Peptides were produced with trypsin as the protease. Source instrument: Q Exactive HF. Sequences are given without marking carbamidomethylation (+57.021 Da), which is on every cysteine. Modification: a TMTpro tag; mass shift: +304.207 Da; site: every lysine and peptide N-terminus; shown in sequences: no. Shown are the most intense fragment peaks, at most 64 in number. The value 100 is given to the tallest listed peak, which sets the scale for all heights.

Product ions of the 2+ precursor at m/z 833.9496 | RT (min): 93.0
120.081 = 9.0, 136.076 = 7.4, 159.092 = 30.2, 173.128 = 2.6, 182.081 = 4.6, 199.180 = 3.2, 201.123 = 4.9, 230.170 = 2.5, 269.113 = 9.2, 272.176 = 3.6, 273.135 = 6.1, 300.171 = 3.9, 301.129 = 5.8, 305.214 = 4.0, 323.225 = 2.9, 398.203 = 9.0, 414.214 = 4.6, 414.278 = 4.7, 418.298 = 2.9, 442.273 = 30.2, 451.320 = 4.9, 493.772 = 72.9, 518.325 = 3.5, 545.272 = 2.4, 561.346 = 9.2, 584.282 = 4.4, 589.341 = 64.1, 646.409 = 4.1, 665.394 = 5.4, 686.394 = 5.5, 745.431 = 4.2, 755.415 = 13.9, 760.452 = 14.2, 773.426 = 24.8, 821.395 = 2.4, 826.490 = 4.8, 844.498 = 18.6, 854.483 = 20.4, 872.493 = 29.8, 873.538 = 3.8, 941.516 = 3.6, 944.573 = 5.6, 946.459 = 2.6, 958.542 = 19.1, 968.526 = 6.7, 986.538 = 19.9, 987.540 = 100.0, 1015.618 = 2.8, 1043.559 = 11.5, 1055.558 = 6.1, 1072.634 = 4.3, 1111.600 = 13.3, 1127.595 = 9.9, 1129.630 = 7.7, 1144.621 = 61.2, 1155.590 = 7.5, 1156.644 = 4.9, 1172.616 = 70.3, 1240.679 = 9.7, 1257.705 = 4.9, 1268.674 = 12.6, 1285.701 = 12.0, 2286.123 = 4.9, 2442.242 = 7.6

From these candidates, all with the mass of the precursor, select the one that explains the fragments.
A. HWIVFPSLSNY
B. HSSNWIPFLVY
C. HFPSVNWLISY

HFPSVNWLISY, listed as C. Matched b and y ions by option: 3 for A, 2 for B and 11 for C.

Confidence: very high, 99%
Explained peaks: Imm-F (120.081), Imm-Y (136.076), Imm-W (159.092), internal IS-CO (173.128), y1 (182.081), internal IS (201.123), y2 (269.113), internal WL-CO (272.176), internal NW-CO (273.135), internal WL (300.171), internal NW (301.129), intact tag (305.214), internal PSVN (398.203), internal NWL (414.214), a1 (414.278), b1 (442.273), b6++ (493.772), a2 (561.346), internal PSVNW (584.282), b2 (589.341), b3 (686.394), a4 (745.431), b4-H2O (755.415), b4 (773.426), a5 (844.498), b5-H2O (854.483), b5 (872.493), a6 (958.542), b6-H2O (968.526), b6 (986.538), a7 (1144.621), b7-NH3 (1155.590), b7 (1172.616), a8 (1257.705), b8-NH3 (1268.674), b8 (1285.701)